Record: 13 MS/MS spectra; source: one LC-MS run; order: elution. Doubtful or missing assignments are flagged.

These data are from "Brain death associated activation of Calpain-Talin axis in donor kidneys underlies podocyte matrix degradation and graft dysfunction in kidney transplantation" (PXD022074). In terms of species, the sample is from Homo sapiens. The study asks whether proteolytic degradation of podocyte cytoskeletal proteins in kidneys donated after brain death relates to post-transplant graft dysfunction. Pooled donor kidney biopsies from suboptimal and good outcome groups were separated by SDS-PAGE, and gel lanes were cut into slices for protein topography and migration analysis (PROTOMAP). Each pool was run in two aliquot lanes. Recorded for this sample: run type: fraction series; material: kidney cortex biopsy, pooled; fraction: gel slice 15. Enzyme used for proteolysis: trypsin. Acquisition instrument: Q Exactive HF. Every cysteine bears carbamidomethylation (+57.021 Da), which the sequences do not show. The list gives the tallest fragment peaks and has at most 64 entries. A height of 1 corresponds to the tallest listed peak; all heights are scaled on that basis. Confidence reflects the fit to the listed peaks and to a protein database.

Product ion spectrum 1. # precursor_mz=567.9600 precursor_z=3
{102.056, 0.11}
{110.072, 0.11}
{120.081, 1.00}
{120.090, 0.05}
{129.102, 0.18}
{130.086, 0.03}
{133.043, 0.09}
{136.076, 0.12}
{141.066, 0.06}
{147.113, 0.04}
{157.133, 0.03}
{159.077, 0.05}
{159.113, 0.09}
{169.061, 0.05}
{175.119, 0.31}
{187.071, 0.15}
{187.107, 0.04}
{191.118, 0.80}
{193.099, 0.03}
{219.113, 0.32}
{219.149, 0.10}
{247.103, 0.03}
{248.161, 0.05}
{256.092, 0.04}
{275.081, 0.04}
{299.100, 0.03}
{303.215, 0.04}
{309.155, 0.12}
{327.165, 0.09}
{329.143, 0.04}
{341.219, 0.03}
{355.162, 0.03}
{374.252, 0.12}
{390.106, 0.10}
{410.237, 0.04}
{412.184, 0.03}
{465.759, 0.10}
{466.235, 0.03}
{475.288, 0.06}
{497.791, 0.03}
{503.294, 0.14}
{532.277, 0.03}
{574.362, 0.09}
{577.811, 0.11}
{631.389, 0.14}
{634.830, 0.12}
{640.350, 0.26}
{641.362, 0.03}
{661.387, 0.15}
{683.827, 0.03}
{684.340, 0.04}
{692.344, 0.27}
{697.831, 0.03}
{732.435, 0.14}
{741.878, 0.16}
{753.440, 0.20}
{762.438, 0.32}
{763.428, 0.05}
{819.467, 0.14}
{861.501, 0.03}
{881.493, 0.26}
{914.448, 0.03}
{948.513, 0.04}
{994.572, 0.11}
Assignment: AFVDNCLQLHEAKR isolated at M+1
Conf.: 0.99
Modifications: only the fixed ones; Bonds covered: 12 of 13; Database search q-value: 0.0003; Protein: Long-chain specific acyl-CoA dehydrogenase, mitochondrial (ACADL, P28330); Residues: 346-359
What each peak is:
102.06: immonium E
110.07: immonium H
120.08: immonium F
133.04: immonium C(cam)
175.12: y1+
191.12: a2+
219.11: b2+
275.08: internal NC
303.22: y2+
329.14: internal VDN
374.25: y3+
390.11: internal DNC
497.79: y8++
503.29: y4+
577.81: y9++
634.83: y10++
640.35: y5+
683.83: y11-NH3++
692.34: y11++
741.88: y12++
753.44: y6+
881.49: y7+
994.57: y8+

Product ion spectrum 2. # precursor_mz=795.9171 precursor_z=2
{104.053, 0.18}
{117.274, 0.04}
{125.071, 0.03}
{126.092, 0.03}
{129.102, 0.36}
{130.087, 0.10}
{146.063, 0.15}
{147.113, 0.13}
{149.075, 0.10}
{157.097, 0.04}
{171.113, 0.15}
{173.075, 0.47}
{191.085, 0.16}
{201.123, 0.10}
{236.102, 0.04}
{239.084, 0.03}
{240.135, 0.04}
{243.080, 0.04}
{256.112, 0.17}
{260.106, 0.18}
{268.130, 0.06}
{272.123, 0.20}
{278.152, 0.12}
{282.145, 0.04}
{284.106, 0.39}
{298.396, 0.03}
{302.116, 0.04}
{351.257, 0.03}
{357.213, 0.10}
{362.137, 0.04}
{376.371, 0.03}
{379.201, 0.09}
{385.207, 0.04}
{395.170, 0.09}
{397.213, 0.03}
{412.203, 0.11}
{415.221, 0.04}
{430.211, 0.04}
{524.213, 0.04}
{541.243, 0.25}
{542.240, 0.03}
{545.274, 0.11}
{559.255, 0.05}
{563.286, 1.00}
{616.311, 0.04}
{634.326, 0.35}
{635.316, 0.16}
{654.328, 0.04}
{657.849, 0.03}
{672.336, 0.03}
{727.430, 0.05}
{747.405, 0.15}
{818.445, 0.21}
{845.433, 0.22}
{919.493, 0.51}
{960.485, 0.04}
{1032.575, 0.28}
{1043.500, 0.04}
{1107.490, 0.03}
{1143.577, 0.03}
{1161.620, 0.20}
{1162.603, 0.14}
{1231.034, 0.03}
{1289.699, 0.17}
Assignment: (+26)-M(ox)QKEITALAPSTMK
Conf.: 0.85
Other contenders: anything else - 0.15
Modifications: an acetaldehyde adduct on the N-terminus and oxidation on M1; Precursor error: +2.5 ppm; Bonds covered: 11 of 13; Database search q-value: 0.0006
What each peak is:
104.05: immonium M
129.10: y1-H2O+
130.09: y1-NH3+
146.06: a1+
147.11: y1+
278.15: y2+
284.11: b2-H2O+
302.12: b2+
357.21: internal TALA
379.20: y3+
412.20: b3-H2O+
415.22: internal EITA
430.21: b3+
541.24: b4-H2O+
545.27: y5-H2O+
559.26: b4+
563.29: y5+
616.31: y6-H2O+
634.33: y6+
654.33: b5-H2O+
672.34: b5+
747.41: y7+
818.45: y8+
919.49: y9+
1032.58: y10+
1161.62: y11+
1289.70: y12+

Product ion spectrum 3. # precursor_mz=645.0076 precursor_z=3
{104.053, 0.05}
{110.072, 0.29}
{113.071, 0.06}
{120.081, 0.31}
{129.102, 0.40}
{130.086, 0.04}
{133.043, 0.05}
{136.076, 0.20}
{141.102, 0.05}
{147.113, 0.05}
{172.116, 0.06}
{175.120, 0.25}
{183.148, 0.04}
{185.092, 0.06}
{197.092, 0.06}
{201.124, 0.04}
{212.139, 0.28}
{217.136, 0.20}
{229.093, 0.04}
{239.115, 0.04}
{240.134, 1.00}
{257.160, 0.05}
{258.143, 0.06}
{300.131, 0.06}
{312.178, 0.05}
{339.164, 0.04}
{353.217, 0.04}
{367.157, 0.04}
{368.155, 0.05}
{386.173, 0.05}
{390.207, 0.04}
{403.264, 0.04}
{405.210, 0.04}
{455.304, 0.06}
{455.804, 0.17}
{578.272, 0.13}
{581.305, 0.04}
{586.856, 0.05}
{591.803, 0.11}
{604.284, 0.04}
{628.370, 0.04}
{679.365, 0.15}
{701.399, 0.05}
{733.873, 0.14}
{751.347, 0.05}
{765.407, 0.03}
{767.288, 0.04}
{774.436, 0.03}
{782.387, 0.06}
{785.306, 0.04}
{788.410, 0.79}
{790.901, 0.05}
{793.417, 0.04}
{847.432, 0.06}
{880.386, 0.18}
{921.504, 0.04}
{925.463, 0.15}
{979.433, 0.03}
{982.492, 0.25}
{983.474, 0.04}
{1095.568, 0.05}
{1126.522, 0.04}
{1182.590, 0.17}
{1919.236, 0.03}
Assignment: (+26)-VNINGGAVSLGHPIGMSGAR
Conf.: 0.85
Other contenders: anything else - 0.15
Modifications: an acetaldehyde adduct on the N-terminus; Precursor error: +0.5 ppm; Bonds covered: 12 of 19; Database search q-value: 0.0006; Protein: Acetyl-CoA acetyltransferase, mitochondrial (ACAT1, P24752); Residues: 374-393
What each peak is:
104.05: immonium M
110.07: immonium H
175.12: y1+
201.12: internal SL
212.14: a2+
229.09: internal NGG
240.13: b2+
258.14: internal AVS
300.13: internal NGGA
353.22: b3+
390.21: y4+
578.27: y6+
581.31: b6+
591.80: y12++
733.87: y16++
782.39: y17-NH3++
788.41: y8+
790.90: y17++
847.43: y18++
925.46: y9+
982.49: y10+
1095.57: y11+
1182.59: y12+

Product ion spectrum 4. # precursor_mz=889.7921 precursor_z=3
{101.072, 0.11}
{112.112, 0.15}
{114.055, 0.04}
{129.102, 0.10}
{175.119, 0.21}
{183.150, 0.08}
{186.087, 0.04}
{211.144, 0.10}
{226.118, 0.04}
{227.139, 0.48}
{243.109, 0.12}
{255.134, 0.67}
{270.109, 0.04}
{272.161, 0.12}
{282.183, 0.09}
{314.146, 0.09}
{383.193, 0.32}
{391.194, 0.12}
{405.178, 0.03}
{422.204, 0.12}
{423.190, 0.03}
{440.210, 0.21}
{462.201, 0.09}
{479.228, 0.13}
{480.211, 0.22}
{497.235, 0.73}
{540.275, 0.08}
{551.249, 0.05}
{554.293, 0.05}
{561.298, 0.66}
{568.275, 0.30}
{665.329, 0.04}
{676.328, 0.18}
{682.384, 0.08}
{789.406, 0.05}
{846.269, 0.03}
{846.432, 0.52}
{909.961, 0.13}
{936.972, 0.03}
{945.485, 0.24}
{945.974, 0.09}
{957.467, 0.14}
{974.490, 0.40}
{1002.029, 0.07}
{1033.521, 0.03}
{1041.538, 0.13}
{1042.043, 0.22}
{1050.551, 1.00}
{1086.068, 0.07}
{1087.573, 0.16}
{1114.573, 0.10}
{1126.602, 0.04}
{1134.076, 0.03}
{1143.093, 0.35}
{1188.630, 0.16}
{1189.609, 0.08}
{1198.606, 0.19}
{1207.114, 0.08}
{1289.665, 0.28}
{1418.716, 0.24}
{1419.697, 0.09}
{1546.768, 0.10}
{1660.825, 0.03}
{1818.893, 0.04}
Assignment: (+26)-LDQGGAPLAGTNKETTIQGLDGLSER
Conf.: 0.85
Other contenders: anything else - 0.15
Modifications: an acetaldehyde adduct on the N-terminus; Precursor error: +1.2 ppm; Bonds covered: 20 of 25; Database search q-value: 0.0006; Protein: Fructose-bisphosphate aldolase B (ALDOB, P05062); Residues: 109-134
What each peak is:
101.07: immonium Q
112.11: a1+
175.12: y1+
183.15: internal PL-CO
186.09: internal QG
211.14: internal PL
226.12: internal GAP
227.14: a2+
243.11: internal QGG
255.13: b2+
282.18: internal APL
314.15: internal QGGA
383.19: b3+
391.19: y3+
422.20: b4-H2O+
423.19: b4-NH3+
440.21: b4+
479.23: b5-H2O+
480.21: b5-NH3+
497.24: b5+
540.28: a6+
551.25: b6-NH3+
554.29: internal PLAGTN
561.30: y5+
568.28: b6+
665.33: b7+
676.33: y6+
789.41: y7+
846.43: y8+
909.96: y17++
936.97: y18-NH3++
945.49: y18++
957.47: y9-NH3+
974.49: y9+
1002.03: y19++
1041.54: y20-H2O++
1042.04: y20-NH3++
1050.55: y20++
1086.07: y21++
1087.57: y10+
1114.57: y22++
1134.08: y23-H2O++
1143.09: y23++
1188.63: y11+
1198.61: y24-NH3++
1207.11: y24++
1289.67: y12+
1418.72: y13+
1660.83: y15+
1818.89: y17+

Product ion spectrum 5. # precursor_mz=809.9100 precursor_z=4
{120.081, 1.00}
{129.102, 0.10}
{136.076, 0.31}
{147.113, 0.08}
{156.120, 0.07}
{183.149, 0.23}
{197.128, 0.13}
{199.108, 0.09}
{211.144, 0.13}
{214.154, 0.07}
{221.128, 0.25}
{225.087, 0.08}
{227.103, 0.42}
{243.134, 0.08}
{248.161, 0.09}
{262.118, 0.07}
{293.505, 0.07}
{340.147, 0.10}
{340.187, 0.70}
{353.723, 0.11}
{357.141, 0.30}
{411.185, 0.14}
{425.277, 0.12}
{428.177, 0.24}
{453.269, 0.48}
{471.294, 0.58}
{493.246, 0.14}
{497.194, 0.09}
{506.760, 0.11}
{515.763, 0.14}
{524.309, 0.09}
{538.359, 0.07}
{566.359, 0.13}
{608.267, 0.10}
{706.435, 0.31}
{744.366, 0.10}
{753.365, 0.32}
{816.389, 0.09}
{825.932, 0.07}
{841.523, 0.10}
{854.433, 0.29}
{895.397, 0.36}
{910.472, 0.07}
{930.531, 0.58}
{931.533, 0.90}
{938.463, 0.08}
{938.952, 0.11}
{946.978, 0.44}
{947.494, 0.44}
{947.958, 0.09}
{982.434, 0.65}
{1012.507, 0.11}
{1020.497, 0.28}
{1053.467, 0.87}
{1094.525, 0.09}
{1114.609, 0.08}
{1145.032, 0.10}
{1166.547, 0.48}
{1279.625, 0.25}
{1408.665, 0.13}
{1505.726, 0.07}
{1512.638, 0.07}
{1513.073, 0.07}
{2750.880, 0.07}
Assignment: QIDAASFTLTFFGQGYSQGTGTDKNKPNIK isolated at M+2
Conf.: 0.80
Other contenders: Q(deam)IDAASFTLTFFGQGYSQGTGTDKNKPNIK isolated at M+1 - 0.10
Protein: Saccharopine dehydrogenase-like oxidoreductase (SCCPDH, Q8NBX0); Residues: 330-359
What each peak is (best match):
120.08: immonium F
129.10: y1-H2O+
136.08: immonium Y
147.11: y1+
214.15: a2+
340.15: b3-NH3+
411.19: b4-NH3+
471.29: y4+
816.39: b8-H2O+
825.93: y15++
841.52: y7+
854.43: y16++
938.46: y18-NH3++
946.98: y18++
947.49: b9+
1020.50: y19++
1114.61: y10+

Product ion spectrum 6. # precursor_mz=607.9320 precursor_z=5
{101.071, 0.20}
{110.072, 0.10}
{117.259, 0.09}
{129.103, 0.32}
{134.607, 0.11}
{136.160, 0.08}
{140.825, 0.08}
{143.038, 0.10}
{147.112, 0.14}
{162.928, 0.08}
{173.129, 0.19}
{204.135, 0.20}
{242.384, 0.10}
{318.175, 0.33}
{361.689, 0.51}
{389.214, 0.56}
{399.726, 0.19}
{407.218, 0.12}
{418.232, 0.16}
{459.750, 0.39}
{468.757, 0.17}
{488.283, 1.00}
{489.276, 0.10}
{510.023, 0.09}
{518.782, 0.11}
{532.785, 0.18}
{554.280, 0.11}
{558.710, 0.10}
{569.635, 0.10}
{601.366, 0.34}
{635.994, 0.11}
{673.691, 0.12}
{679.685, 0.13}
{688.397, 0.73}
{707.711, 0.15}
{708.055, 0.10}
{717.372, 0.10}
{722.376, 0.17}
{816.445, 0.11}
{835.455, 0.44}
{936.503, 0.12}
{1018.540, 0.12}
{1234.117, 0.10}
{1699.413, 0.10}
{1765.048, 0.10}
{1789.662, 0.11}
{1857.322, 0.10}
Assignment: GIIVSIICNMQSVGLNSTALKIALEFDK isolated at M+1
Conf.: 0.40
Other contenders: GIIVSIICN(deam)MQSVGLNSTALKIALEFDK - 0.10; GIIVSIICNMQSVGLN(deam)STALKIALEFDK - 0.05; anything else - 0.45
What each peak is (best match):
101.07: immonium Q
129.10: y1-H2O+
147.11: y1+
361.69: y6++
418.23: y7++
722.38: y6+
835.46: y7+

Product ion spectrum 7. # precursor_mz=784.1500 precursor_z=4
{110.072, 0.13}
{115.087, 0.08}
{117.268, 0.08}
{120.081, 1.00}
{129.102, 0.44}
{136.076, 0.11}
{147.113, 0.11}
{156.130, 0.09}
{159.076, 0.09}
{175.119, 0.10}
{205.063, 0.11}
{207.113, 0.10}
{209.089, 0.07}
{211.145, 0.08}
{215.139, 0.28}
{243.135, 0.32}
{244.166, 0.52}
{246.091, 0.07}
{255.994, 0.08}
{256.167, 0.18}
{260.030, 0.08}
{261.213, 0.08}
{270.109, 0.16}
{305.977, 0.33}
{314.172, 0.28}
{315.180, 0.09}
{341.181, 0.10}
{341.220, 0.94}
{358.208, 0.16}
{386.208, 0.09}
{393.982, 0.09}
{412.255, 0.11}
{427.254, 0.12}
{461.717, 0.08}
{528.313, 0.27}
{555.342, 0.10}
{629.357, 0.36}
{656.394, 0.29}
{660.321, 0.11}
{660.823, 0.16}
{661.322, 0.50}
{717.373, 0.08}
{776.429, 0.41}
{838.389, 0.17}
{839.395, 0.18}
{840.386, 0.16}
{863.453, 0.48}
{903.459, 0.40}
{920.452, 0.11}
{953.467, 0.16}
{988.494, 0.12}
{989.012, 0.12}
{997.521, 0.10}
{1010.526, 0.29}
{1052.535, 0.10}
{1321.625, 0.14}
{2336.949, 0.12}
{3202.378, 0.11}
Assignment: LEALKTPGTWNHITDQIGM(ox)FSFTGLNPK isolated at M+1
Conf.: 0.85
Other contenders: LEALKTPGTWN(deam)HITDQIGM(ox)FSFTGLNPK - 0.05
Modifications: oxidation on M19; Bonds covered: 14 of 27; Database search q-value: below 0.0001; Protein: Aspartate aminotransferase, cytoplasmic (GOT1, P17174); Residues: 342-369
What each peak is (best match):
110.07: immonium H
120.08: immonium F
129.10: y1-H2O+
147.11: y1+
159.08: internal GT
205.06: internal GM(ox)
215.14: a2+
243.14: b2+
244.17: y2+
314.17: b3+
315.18: y6++
341.18: y3-NH3+
358.21: y3+
427.25: b4+
528.31: y5+
555.34: b5+
629.36: y6+
656.39: b6+
776.43: y7+
863.45: y8+
903.46: b16++
1010.53: y9+

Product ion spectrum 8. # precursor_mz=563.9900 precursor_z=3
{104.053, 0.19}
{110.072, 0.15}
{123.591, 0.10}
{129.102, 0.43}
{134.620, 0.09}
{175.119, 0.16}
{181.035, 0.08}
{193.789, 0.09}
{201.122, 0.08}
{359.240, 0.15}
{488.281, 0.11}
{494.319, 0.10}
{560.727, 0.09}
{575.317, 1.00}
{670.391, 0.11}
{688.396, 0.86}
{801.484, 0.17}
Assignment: IKTVDISMILSEAIR isolated at M+1
Conf.: 0.90
Modifications: none; Bonds covered: 6 of 14; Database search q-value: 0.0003; Protein: Phosphoribosyl pyrophosphate synthase-associated protein 2 (PRPSAP2, O60256); Residues: 336-350
What each peak is:
104.05: immonium M
175.12: y1+
201.12: internal TV
359.24: y3+
488.28: y4+
575.32: y5+
670.39: y6-H2O+
688.40: y6+
801.48: y7+

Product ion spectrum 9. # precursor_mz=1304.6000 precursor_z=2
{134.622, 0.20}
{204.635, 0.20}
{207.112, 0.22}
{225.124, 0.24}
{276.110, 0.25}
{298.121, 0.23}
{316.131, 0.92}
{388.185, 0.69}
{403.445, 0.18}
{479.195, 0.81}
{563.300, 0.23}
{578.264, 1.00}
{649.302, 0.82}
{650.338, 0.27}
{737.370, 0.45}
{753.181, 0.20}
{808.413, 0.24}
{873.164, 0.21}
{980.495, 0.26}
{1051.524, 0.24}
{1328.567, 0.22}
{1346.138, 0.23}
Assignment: (ac)-LCYVALDFEQEM(ox)ATAASSSSLEK
Conf.: 0.40
Other contenders: anything else - 0.60
What each peak is:
298.12: b2-H2O+
316.13: b2+
479.20: b3+
563.30: y5+
578.26: b4+
649.30: b5+
650.34: y6+
737.37: y7+
808.41: y8+
980.50: y10+
1051.52: y11+

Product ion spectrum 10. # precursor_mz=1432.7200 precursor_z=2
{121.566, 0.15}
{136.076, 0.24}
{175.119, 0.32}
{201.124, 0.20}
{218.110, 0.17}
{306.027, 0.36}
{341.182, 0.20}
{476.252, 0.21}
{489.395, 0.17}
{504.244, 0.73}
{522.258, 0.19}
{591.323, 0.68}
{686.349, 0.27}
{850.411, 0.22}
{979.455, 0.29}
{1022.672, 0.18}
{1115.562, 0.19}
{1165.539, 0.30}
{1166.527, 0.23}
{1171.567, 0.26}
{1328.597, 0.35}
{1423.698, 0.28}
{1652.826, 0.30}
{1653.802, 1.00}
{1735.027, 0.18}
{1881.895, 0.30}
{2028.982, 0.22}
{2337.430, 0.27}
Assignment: SLYSAISLFN(deam)NPVKYWEMQPATFR isolated at M+1
Conf.: 0.55
Other contenders: SLYSAISLFNN(deam)PVKYWEMQPATFR isolated at M+1 - 0.25; SLYSAISLFNNPVKYWEMQPATFR isolated at M+2 - 0.05
Protein: Asporin (ASPN, Q9BXN1); Residues: 342-365
What each peak is (best match):
136.08: immonium Y
175.12: y1+
201.12: b2+
476.25: y4-H2O+
504.24: b5-H2O+
522.26: b5+
591.32: y5+
850.41: y7+
979.46: y8+
1165.54: y9+
1171.57: y19++
1328.60: y10+
1423.70: parent-NH3++
1652.83: y13+
1881.90: y15+
2028.98: y16+

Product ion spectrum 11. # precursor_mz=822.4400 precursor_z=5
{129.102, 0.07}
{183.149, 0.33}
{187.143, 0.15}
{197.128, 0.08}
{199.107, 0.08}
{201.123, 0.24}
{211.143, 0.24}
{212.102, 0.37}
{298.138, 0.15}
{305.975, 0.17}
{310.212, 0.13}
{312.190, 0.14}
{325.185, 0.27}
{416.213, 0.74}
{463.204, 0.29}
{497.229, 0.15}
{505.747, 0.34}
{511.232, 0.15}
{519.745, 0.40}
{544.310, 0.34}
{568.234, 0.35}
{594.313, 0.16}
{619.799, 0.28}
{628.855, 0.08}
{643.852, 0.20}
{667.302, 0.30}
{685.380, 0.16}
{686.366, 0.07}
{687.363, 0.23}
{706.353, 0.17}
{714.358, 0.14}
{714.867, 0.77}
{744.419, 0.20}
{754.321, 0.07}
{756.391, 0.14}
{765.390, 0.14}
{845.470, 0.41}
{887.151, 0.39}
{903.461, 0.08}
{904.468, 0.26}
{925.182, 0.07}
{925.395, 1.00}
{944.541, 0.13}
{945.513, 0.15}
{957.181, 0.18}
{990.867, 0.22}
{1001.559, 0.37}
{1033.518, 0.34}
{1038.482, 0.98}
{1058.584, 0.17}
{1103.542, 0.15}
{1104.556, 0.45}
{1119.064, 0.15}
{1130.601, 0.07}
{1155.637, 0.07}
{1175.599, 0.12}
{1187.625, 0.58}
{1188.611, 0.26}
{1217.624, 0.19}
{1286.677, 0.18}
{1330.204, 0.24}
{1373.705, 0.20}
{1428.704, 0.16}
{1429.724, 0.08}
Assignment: not identified

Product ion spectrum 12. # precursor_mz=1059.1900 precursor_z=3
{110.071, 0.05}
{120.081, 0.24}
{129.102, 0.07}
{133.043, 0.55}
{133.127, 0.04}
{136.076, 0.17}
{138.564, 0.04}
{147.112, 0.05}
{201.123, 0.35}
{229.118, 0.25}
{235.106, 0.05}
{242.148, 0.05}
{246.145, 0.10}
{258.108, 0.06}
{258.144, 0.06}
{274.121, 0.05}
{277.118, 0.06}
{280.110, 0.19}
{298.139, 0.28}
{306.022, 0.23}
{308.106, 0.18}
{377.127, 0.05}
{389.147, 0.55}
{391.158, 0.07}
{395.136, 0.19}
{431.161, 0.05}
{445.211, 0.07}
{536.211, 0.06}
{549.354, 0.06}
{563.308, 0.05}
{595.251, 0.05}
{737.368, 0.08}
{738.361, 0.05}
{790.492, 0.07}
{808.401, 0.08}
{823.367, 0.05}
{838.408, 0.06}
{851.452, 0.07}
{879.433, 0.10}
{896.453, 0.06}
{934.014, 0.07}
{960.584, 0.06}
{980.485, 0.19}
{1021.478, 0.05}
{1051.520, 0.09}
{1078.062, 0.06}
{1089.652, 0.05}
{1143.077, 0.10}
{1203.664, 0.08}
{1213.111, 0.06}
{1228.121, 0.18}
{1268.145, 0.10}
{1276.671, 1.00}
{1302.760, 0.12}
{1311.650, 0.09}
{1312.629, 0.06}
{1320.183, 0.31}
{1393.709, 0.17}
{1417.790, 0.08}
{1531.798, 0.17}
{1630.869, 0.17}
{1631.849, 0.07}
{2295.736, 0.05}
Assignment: DLCFSPGLMEASHVVNDVNEAVQLVFRK isolated at M+1
Conf.: 0.99
Modifications: only the fixed ones; Bonds covered: 17 of 27; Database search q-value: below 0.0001; Protein: Haloacid dehalogenase-like hydrolase domain-containing 5 (HDHD5, Q9BXW7); Residues: 390-417
What each peak is:
110.07: immonium H
120.08: immonium F
129.10: y1-H2O+
133.04: immonium C(cam)
147.11: y1+
201.12: a2+
229.12: b2+
235.11: internal FS
242.15: internal QL
274.12: internal LC
280.11: internal CF-CO
308.11: internal CF
377.13: internal CFS-H2O
389.15: b3+
395.14: internal CFS
445.21: internal LMEA
536.21: b4+
549.35: y4+
790.49: y6+
934.01: y16++
960.58: y8+
1089.65: y9+
1143.08: y20++
1203.66: y10+
1228.12: y22++
1268.15: y23-NH3++
1276.67: y23++
1302.76: y11+
1311.65: y24-NH3++
1320.18: y24++
1393.71: y25++
1417.79: y12+
1531.80: y13+
1630.87: y14+

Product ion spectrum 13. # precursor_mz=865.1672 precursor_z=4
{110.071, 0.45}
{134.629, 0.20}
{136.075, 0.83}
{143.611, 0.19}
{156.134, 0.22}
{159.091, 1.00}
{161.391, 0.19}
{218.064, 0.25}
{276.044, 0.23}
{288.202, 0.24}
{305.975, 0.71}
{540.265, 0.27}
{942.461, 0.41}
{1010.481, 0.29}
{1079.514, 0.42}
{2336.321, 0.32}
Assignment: YPIEHGVVTNWDDMEKIWYHTFYNELR isolated at M+2
Conf.: 0.55
Other contenders: YPIEHGVVTN(deam)WDDMEKIWYHTFYNELR isolated at M+1 - 0.05; anything else - 0.40
What each peak is (best match):
110.07: immonium H
136.08: immonium Y
159.09: immonium W
288.20: y2+
540.27: y8++
942.46: y7+
1079.51: y8+